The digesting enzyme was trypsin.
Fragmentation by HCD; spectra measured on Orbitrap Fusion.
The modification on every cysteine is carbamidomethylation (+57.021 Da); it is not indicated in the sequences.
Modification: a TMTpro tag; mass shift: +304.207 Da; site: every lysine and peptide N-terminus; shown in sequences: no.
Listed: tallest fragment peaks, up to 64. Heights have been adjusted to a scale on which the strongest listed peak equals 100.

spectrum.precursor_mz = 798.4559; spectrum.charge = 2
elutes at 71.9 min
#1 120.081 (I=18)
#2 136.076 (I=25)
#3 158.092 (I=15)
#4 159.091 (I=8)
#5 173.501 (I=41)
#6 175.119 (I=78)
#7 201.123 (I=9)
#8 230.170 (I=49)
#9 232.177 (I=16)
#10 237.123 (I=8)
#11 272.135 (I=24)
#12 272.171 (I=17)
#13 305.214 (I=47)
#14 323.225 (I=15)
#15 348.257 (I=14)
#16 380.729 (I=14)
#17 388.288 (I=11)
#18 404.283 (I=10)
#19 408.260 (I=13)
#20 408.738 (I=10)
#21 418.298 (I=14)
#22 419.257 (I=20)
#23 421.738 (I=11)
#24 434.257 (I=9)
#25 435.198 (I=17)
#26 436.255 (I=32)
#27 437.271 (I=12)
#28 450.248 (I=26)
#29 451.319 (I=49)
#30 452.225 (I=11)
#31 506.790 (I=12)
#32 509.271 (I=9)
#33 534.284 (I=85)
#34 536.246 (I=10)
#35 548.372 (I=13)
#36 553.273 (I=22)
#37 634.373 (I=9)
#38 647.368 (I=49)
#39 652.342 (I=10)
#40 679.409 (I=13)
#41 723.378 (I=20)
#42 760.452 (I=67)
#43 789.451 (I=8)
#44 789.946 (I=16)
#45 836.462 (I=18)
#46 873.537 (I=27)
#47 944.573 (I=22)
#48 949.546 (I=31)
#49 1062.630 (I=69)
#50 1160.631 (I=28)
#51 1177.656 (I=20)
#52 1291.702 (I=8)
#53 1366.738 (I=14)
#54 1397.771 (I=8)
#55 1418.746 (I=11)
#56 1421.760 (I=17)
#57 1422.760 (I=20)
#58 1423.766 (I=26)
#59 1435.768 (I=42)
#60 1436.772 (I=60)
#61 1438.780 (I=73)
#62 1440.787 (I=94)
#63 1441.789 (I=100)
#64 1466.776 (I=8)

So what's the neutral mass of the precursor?
1594.897 Da, found by subtracting 1.00728 from the m/z and multiplying the difference by 2.

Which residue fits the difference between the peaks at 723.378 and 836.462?
gap=113.084; residue=leucine or isoleucine (L/I); residue mass=113.084

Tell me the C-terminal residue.
R, that is, arginine.

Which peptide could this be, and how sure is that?
NDIIIAVTYNR
Estimated confidence: 99%

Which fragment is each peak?
b2 (534.284), y1 (175.119), y9 (1062.630), b4 (760.452), b3 (647.368), intact tag (305.214), y8 (949.546), y10-NH3 (1160.631), b5 (873.537), immonium Y (136.076), y2-NH3 (272.135), y4 (553.273), b6 (944.573), y6 (723.378), y10 (1177.656), b1 (419.257), y7 (836.462), y3-NH3 (435.198), precursor-NH3²⁺ (789.946), y1-NH3 (158.092), y3 (452.225), y5 (652.342), y4-NH3 (536.246), internal VT (201.123), precursor-H2O²⁺ (789.451)

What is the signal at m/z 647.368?
The identity of the m/z 647.368 peak is b3: the first 3 residues (NDI), charge 1+.

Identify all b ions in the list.
b1, b2, b3, b4, b5 and b6.

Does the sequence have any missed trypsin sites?
Zero missed sites.